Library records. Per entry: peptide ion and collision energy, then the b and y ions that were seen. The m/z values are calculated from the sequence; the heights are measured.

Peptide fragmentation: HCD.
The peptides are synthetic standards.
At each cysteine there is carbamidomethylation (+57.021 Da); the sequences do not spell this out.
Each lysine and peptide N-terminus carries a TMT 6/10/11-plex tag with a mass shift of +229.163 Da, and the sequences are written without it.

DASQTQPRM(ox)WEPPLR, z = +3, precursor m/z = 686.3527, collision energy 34
175.119 = 45% [y1]; 241.658 = 2% [y4 2+]; 345.197 = 14% [b1]; 385.256 = 3% [y3]; 416.234 = 5% [b2]; 482.309 = 100% [y4]
503.266 = 6% [b3]; 557.296 = 9% [b8 2+]; 599.313 = 4% [y9 2+]; 611.351 = 4% [y5]; 630.814 = 2% [b9 2+]; 631.325 = 15% [b4]
723.854 = 3% [b10 2+]; 732.373 = 8% [b5]; 788.375 = 24% [b11 2+]; 797.430 = 5% [y6]; 836.901 = 1% [b12 2+]; 856.930 = 2% [y14 2+]
860.431 = 10% [b6]; 941.970 = 3% [b14 2+]

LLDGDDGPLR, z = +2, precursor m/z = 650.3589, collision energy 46
175.119 = 47% [y1]; 288.203 = 2% [y2]; 343.254 = 29% [b1]; 385.256 = 4% [y3]; 442.277 = 100% [y4]; 456.338 = 12% [b2]
557.304 = 17% [y5]; 571.365 = 22% [b3]; 628.387 = 5% [b4]; 729.353 = 14% [y7]; 743.414 = 13% [b5]; 844.380 = 3% [y8]
858.441 = 14% [b6]; 915.462 = 15% [b7]; 957.464 = 2% [y9]

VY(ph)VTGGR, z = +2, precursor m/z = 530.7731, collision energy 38
175.119 = 100% [y1]; 232.140 = 18% [y2]; 289.162 = 29% [y3]; 329.239 = 37% [b1]; 390.210 = 17% [y4]; 489.278 = 9% [y5]
572.268 = 38% [b2]; 671.337 = 32% [b3]; 732.308 = 26% [y6]; 772.384 = 17% [b4]; 829.406 = 23% [b5]

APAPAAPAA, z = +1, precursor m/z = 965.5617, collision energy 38
161.092 = 2% [y2]; 258.145 = 52% [y3]; 301.207 = 100% [b1]; 329.182 = 13% [y4]; 398.260 = 29% [b2]; 469.297 = 70% [b3]
497.272 = 15% [y6]; 566.350 = 6% [b4]; 568.309 = 2% [y7]; 637.387 = 52% [b5]; 665.362 = 4% [y8]; 708.424 = 24% [b6]
876.514 = 1% [b8]

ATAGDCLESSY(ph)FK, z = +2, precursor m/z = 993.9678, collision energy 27
301.207 = 33% [b1]; 376.276 = 42% [y1]; 402.255 = 27% [b2]; 473.292 = 31% [b3]; 523.344 = 17% [y2]; 530.314 = 11% [b4]
645.341 = 100% [b5]; 671.801 = 3% [y8 2+]; 766.374 = 8% [y3]; 805.371 = 14% [b6]; 853.406 = 12% [y4]; 918.455 = 20% [b7]
940.438 = 43% [y5]; 1047.498 = 30% [b8]; 1069.480 = 10% [y6]; 1134.530 = 6% [b9]; 1182.565 = 8% [y7]; 1342.595 = 22% [y8]
1464.592 = 4% [b11]; 1514.644 = 10% [y10]; 1585.681 = 7% [y11]; 1611.660 = 7% [b12]; 1686.728 = 6% [y12]

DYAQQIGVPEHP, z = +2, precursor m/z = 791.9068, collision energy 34
116.071 = 7% [y1]; 253.130 = 44% [y2]; 318.161 = 8% [y6 2+]; 345.197 = 61% [b1]; 382.172 = 25% [y3]; 479.225 = 59% [y4]
508.260 = 20% [b2]; 538.280 = 8% [y10 2+]; 578.293 = 5% [y5]; 579.298 = 35% [b3]; 635.315 = 4% [y6]; 707.356 = 47% [b4]
734.375 = 22% [b11 2+]; 835.415 = 87% [b5]; 948.499 = 42% [b6]; 1004.516 = 5% [y9]; 1005.520 = 100% [b7]; 1104.589 = 83% [b8]
1238.616 = 2% [y11]; 1330.684 = 15% [b10]

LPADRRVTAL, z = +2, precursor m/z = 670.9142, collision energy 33
343.254 = 48% [b1]; 358.232 = 5% [y6 2+]; 469.790 = 7% [b6 2+]; 499.791 = 19% [y9 2+]; 519.325 = 2% [b7 2+]; 559.356 = 6% [y5]
569.848 = 3% [b8 2+]; 605.367 = 25% [b9 2+]; 626.371 = 100% [b4]; 715.457 = 83% [y6]; 782.472 = 2% [b5]; 998.574 = 15% [y9]

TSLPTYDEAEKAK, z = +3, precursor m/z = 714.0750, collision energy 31
331.218 = 19% [b1]; 376.276 = 19% [y1]; 402.789 = 28% [y3 2+]; 418.250 = 24% [b2]; 447.313 = 19% [y2]; 467.310 = 10% [y4 2+]
502.829 = 34% [y5 2+]; 531.334 = 54% [b3]; 567.350 = 100% [y6 2+]; 624.864 = 8% [y7 2+]; 706.395 = 7% [y8 2+]; 804.571 = 6% [y3]
805.445 = 69% [y10 2+]; 847.456 = 8% [b11 2+]; 861.988 = 8% [y11 2+]; 882.975 = 8% [b12 2+]; 892.498 = 4% [b6]; 905.504 = 16% [y12 2+]
933.613 = 3% [y4]; 1004.650 = 3% [y5]; 1007.525 = 19% [b7]; 1136.567 = 3% [b8]; 1336.647 = 3% [b10]

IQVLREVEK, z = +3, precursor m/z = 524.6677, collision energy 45
253.163 = 16% [y2 2+]; 343.254 = 41% [b1]; 376.276 = 39% [y1]; 420.287 = 10% [b5 2+]; 445.269 = 2% [y5 2+]; 471.313 = 100% [b2]
484.808 = 6% [b6 2+]; 501.811 = 3% [y6 2+]; 505.318 = 40% [y2]; 534.342 = 3% [b7 2+]; 551.345 = 3% [y7 2+]; 570.381 = 59% [b3]
598.864 = 5% [b8 2+]; 604.387 = 23% [y3]; 615.374 = 9% [y8 2+]; 683.465 = 20% [b4]; 733.429 = 22% [y4]; 1196.720 = 1% [b8]

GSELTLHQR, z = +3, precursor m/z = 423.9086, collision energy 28
175.119 = 28% [y1]; 220.622 = 44% [y3 2+]; 277.164 = 19% [y4 2+]; 287.192 = 2% [b1]; 303.178 = 33% [y2]; 327.688 = 14% [y5 2+]
374.224 = 10% [b2]; 384.230 = 9% [y6 2+]; 440.236 = 99% [y3]; 484.274 = 4% [b7 2+]; 503.266 = 100% [b3]; 548.303 = 3% [b8 2+]
553.320 = 54% [y4]; 616.350 = 52% [b4]; 654.368 = 38% [y5]; 717.398 = 37% [b5]; 767.452 = 2% [y6]; 830.482 = 11% [b6]

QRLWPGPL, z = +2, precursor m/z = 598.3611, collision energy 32
229.155 = 100% [y2]; 286.176 = 23% [y3]; 358.229 = 7% [b1]; 383.229 = 90% [y4]; 407.250 = 38% [b4 2+]; 455.777 = 24% [b5 2+]
484.287 = 32% [b6 2+]; 514.330 = 11% [b2]; 532.814 = 21% [b7 2+]; 569.308 = 15% [y5]; 627.414 = 14% [b3]; 813.493 = 42% [b4]
838.493 = 6% [y7]; 967.568 = 21% [b6]

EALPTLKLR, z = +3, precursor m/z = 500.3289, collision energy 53
175.119 = 46% [y1]; 288.203 = 8% [y2]; 359.213 = 84% [b1]; 430.250 = 100% [b2]; 478.826 = 5% [y6 2+]; 543.334 = 50% [b3]
640.387 = 3% [b4]; 645.461 = 2% [y3]; 741.434 = 4% [b5]; 758.545 = 2% [y4]; 859.593 = 2% [y5]; 956.645 = 9% [y6]